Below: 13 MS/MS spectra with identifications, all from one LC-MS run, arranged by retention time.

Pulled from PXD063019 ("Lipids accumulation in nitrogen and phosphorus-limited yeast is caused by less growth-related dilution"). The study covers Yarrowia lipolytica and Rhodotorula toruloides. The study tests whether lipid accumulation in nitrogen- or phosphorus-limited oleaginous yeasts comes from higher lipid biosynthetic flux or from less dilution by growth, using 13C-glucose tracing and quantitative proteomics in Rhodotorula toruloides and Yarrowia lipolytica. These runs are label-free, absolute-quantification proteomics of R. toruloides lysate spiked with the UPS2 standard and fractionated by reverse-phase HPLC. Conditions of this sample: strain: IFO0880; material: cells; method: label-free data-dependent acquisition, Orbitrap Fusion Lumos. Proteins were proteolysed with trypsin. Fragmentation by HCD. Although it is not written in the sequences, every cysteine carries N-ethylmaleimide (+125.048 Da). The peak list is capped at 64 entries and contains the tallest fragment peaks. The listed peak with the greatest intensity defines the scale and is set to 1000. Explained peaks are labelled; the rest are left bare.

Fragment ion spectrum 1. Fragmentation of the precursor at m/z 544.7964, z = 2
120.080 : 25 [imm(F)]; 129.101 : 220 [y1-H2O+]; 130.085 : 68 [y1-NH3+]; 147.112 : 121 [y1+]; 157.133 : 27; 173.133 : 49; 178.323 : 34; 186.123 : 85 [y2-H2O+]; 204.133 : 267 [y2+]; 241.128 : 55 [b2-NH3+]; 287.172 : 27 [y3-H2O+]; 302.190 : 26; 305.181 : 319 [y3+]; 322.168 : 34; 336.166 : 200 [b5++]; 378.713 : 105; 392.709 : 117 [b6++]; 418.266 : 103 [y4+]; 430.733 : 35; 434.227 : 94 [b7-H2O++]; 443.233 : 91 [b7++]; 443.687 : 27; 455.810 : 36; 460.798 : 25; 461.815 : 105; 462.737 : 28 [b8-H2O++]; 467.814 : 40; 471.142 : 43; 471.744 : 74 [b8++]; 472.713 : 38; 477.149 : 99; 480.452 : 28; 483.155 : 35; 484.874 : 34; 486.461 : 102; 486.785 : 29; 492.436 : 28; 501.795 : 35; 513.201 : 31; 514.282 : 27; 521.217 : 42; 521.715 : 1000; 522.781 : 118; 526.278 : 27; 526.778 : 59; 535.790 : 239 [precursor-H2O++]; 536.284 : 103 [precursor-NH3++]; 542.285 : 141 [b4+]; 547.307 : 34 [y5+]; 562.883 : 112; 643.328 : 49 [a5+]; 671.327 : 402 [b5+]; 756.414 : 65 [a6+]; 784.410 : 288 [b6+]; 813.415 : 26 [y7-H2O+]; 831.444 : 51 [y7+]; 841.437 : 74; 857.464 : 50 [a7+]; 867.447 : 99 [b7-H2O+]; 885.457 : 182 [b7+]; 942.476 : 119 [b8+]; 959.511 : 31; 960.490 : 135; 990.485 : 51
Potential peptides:
#1 TRFHEITGK (secure, 99%)
PTMs: none | Measured neutral mass: 1087.578 Da

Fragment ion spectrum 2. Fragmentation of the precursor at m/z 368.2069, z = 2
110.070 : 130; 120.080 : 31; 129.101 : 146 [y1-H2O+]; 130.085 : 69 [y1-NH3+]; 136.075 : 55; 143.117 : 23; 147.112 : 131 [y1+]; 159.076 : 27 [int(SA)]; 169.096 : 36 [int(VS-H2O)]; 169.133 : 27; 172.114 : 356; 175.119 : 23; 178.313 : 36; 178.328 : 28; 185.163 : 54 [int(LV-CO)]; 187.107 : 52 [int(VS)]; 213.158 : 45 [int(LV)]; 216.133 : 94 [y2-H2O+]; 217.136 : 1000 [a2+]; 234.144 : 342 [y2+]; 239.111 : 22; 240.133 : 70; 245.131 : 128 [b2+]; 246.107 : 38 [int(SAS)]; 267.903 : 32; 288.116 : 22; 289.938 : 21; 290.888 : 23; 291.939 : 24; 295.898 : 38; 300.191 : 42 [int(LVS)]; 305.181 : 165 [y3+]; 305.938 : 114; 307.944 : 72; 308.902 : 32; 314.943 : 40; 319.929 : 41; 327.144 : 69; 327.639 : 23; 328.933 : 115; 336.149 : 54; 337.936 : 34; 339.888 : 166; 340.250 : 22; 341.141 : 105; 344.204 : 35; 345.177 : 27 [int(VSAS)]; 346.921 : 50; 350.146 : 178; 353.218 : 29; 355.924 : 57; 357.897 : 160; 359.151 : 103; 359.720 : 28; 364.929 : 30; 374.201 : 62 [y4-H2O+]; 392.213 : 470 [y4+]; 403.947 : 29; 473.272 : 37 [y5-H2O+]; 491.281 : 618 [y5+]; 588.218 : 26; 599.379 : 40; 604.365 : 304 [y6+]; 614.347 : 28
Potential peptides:
#1 MLVSASK (secure, 99%)
PTMs: none | Measured neutral mass: 734.399 Da

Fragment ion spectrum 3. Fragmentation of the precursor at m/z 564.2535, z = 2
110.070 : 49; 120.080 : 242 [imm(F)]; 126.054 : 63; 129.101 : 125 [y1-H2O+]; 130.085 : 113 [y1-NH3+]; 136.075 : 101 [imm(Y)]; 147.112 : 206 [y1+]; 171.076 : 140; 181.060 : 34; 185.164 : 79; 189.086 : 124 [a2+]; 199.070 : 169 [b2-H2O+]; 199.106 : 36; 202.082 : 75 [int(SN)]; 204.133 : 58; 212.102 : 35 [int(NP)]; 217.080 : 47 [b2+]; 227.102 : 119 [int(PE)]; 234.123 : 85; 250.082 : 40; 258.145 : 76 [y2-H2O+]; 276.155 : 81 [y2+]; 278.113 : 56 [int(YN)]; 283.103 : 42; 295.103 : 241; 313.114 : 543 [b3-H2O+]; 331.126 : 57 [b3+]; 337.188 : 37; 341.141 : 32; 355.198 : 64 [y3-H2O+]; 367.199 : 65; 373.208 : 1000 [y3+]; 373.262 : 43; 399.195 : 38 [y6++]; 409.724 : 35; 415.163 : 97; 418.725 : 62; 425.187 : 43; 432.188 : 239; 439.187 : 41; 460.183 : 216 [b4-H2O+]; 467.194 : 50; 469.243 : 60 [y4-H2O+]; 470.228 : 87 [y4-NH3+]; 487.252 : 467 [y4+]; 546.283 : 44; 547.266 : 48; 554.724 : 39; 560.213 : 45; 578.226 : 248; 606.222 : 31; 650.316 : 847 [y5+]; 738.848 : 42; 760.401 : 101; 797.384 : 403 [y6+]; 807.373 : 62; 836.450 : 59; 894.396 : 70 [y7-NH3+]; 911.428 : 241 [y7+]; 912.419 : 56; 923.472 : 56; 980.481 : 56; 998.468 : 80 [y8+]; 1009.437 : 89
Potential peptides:
#1 ESNFYNPEK (secure, 99%)
PTMs: none | Measured neutral mass: 1126.492 Da

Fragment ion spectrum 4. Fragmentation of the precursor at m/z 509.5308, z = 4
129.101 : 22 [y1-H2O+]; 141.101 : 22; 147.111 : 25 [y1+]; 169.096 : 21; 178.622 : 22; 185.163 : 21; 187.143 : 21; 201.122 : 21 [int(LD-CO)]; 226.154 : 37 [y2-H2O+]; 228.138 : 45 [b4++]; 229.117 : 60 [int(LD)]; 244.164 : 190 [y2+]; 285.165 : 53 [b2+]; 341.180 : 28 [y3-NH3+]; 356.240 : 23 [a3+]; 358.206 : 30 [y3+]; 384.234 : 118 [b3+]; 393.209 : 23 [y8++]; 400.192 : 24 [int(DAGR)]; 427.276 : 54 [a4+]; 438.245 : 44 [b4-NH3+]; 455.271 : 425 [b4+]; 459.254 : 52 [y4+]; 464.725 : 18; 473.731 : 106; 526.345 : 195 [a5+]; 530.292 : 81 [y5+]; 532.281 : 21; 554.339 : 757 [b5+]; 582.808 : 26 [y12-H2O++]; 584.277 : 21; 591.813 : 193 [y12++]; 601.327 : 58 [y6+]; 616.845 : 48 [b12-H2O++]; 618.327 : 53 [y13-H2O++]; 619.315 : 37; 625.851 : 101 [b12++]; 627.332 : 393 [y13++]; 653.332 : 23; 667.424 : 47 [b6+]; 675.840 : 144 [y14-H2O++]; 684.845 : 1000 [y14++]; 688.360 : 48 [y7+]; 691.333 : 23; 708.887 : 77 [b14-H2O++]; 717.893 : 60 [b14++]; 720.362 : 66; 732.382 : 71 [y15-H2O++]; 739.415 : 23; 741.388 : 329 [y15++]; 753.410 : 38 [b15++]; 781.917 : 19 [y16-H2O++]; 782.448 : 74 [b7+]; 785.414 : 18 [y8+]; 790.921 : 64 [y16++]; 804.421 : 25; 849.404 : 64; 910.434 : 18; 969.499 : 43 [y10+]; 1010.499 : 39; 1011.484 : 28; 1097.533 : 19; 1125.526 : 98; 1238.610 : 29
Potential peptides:
#1 RQVAVLDAGRPSPSAATNPK (secure, 99%)
PTMs: none | Measured neutral mass: 2034.094 Da

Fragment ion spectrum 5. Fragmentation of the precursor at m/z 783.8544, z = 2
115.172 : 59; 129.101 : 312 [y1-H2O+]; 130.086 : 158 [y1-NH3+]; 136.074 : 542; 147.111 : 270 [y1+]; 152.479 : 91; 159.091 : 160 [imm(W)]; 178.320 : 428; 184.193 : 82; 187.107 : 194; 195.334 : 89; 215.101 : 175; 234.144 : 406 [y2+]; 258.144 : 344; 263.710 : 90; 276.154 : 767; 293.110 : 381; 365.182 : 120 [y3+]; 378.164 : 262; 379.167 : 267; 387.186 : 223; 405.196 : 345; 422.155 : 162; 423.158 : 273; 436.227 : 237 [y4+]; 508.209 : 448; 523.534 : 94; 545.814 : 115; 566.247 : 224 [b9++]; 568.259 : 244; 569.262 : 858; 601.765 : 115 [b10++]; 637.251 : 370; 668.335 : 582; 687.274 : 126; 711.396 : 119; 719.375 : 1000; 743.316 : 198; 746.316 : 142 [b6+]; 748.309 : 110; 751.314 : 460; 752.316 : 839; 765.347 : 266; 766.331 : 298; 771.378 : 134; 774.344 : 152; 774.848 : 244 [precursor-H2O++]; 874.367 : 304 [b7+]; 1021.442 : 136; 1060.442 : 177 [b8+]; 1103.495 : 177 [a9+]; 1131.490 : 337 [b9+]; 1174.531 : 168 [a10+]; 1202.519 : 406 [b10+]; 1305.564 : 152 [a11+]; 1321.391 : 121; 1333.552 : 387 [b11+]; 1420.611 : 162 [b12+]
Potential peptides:
#1 MREEAEQWAAMSK (secure, 99%)
PTMs: none | Measured neutral mass: 1565.694 Da

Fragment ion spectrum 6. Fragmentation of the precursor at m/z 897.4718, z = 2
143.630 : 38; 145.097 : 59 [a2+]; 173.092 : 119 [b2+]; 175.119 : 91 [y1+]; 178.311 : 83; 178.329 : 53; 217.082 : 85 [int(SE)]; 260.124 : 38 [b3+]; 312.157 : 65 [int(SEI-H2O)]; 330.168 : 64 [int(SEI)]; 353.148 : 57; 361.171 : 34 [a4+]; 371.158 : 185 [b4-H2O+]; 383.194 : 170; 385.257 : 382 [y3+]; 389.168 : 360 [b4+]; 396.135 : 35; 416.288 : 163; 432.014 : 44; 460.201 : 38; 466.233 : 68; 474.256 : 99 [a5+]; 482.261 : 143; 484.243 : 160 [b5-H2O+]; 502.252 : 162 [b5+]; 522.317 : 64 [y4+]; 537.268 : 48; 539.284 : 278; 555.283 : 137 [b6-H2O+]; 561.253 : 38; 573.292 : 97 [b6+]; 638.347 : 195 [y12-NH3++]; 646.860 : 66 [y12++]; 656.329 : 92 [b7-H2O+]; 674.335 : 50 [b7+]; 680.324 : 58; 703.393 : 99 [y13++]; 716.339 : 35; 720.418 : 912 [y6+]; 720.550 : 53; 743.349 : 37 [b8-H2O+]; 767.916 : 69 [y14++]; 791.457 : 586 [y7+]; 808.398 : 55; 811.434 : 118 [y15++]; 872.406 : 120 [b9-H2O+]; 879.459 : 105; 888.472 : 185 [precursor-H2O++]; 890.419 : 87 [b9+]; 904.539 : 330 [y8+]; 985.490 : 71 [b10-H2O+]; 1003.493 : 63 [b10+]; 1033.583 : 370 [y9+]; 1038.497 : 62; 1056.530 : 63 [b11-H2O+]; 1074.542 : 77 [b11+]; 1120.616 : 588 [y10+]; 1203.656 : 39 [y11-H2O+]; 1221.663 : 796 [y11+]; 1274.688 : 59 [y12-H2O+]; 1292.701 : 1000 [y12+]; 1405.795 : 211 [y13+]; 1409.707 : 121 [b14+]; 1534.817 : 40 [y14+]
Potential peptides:
#1 TASEIATSELAPTHPIR (secure, 99%)
PTMs: none | Measured neutral mass: 1792.929 Da

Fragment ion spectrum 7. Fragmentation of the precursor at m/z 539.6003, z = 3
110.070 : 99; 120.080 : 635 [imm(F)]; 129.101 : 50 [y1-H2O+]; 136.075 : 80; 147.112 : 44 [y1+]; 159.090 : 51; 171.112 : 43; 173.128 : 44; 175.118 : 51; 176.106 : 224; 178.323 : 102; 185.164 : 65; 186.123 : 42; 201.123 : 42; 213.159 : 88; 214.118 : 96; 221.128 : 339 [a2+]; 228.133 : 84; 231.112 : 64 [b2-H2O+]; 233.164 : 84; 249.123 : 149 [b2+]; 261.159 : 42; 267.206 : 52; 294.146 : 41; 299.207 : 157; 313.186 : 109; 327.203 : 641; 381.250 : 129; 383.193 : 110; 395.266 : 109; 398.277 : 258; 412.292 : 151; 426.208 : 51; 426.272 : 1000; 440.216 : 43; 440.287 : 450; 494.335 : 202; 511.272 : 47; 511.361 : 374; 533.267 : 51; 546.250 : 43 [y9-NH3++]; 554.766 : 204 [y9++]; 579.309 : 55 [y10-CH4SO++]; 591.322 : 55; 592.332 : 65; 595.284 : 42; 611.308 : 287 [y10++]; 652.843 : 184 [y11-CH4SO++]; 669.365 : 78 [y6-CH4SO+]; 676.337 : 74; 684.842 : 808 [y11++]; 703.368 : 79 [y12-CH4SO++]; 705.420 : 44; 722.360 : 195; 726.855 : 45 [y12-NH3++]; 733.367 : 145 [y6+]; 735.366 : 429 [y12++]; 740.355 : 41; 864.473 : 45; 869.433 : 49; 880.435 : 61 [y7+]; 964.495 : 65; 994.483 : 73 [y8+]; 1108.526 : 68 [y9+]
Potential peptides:
#1 FTFLNNFGEM(ox)RPK (secure, 99%)
PTMs: oxidation on M10 | Measured neutral mass: 1615.779 Da

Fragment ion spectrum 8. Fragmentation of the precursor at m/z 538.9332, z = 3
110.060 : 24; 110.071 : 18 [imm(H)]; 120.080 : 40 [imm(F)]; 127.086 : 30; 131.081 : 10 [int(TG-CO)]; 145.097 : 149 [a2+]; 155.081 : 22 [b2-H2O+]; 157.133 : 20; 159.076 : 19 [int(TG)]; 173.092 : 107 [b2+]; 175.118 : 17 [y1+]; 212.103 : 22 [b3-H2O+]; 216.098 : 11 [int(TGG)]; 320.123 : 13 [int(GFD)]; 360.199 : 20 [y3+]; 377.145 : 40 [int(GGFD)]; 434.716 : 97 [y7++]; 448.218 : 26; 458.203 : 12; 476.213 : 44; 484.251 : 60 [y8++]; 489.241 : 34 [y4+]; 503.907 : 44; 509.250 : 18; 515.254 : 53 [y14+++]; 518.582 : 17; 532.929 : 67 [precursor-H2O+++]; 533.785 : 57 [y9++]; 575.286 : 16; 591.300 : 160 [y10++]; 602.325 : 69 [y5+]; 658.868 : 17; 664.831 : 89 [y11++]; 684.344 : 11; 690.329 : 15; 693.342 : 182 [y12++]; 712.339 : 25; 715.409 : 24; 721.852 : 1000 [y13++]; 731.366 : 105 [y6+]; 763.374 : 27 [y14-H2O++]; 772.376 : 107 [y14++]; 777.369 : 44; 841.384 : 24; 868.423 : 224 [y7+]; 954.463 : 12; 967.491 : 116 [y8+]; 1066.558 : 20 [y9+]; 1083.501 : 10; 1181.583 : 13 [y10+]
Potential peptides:
#1 ATGGFDVVHEIENAR (secure, 99%)
PTMs: none | Measured neutral mass: 1613.778 Da

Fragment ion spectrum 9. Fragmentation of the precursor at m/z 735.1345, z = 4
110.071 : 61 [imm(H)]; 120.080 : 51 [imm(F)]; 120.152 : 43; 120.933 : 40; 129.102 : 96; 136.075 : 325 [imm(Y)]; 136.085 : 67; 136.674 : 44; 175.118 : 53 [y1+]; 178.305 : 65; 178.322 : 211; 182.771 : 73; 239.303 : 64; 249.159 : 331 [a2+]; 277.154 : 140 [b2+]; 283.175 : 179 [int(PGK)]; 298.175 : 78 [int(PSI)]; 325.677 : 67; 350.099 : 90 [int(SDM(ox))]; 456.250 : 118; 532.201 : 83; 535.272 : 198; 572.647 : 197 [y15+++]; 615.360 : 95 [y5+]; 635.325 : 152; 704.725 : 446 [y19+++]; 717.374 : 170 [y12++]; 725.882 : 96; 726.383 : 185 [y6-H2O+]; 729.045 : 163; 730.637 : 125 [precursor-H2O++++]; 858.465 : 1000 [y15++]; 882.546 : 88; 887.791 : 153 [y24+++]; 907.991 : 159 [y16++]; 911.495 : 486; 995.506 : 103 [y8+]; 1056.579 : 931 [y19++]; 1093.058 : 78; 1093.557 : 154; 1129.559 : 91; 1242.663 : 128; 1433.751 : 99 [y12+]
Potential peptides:
#1 LYTSDM(ox)VPSIVPGKPELVHNEPVPFR (probable, 90%)
PTMs: oxidation on M6 | Measured neutral mass: 2936.509 Da

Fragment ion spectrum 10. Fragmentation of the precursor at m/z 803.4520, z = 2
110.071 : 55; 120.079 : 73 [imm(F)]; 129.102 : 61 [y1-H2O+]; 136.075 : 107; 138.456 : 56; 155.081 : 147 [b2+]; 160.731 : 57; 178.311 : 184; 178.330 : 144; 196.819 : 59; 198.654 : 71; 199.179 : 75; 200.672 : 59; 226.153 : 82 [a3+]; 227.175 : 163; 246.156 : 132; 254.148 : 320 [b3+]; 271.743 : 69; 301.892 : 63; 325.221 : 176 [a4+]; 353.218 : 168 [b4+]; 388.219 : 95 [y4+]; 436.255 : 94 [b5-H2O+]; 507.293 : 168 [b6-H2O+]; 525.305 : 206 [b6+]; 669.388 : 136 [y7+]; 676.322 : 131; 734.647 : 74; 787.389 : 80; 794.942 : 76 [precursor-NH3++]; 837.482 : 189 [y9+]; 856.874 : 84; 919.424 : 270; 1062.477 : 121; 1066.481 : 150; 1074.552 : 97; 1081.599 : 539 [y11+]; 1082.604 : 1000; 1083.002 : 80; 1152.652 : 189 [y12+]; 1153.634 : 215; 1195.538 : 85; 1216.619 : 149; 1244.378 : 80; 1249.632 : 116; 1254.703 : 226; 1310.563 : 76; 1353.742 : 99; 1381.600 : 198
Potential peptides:
#1 PGVVTAPFPAPIAGPSK (secure, 99%)
PTMs: none | Measured neutral mass: 1604.889 Da

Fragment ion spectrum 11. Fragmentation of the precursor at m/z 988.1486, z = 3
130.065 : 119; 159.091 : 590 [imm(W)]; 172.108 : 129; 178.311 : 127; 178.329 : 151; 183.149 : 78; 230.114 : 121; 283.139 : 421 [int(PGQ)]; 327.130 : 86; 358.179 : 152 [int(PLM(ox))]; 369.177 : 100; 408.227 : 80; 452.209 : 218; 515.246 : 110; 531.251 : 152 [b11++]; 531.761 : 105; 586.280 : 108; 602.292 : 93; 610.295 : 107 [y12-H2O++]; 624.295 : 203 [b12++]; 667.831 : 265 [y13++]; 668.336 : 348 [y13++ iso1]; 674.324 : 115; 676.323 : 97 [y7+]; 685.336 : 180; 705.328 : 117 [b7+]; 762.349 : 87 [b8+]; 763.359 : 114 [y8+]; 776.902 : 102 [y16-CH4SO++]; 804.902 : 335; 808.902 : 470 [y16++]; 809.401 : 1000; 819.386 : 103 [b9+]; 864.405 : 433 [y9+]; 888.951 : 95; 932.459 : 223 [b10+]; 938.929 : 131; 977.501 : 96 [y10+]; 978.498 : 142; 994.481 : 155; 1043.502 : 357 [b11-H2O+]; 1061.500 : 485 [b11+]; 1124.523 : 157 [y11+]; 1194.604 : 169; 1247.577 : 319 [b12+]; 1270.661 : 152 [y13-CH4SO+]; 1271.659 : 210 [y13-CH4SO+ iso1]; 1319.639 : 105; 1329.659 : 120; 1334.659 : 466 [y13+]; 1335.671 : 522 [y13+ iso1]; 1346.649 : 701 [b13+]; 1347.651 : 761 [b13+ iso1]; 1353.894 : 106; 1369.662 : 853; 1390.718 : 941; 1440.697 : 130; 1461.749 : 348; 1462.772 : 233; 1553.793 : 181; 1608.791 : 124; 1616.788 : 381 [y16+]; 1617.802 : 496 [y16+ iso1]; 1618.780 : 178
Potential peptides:
#1 NAHEGPVGGLEWVPGQPLM(ox)ITSGGDNSVK (probable, 90%)
PTMs: oxidation on M19 | Measured neutral mass: 2961.424 Da

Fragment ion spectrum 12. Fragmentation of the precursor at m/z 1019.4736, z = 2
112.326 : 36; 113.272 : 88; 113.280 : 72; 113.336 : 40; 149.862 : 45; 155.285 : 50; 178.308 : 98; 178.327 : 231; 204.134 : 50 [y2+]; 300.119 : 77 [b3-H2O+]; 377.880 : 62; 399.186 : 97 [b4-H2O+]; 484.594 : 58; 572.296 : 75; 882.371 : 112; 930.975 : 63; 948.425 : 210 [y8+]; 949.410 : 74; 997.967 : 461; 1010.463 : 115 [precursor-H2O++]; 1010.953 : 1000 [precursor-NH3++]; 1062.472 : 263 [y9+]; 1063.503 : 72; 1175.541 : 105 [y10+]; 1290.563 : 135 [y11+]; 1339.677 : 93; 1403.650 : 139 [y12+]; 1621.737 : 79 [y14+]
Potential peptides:
#1 ETSVSMLDINPEM(ox)LEEGK (probable, 90%)
PTMs: oxidation on M13 | Measured neutral mass: 2036.933 Da

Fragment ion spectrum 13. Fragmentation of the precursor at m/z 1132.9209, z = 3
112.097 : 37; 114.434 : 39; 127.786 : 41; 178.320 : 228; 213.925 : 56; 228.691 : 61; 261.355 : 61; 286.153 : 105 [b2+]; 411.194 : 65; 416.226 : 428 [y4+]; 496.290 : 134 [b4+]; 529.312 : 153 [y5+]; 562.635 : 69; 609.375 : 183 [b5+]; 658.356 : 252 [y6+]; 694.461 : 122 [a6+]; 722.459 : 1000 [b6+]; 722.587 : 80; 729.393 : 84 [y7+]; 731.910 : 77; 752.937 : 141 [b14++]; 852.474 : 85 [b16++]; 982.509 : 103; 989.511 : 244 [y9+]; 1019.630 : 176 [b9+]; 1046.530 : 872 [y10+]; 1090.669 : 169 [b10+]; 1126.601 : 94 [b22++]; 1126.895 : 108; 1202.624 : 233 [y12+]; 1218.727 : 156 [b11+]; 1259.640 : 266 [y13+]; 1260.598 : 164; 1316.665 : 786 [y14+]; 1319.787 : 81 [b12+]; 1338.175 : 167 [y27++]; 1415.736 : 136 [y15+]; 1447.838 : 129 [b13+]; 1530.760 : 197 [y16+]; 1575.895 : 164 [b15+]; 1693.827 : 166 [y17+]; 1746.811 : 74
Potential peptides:
#1 REPILLPSIAQTQGAQYDVGGGVGPYAEIGPSR (secure, 99%)
PTMs: none | Measured neutral mass: 3395.741 Da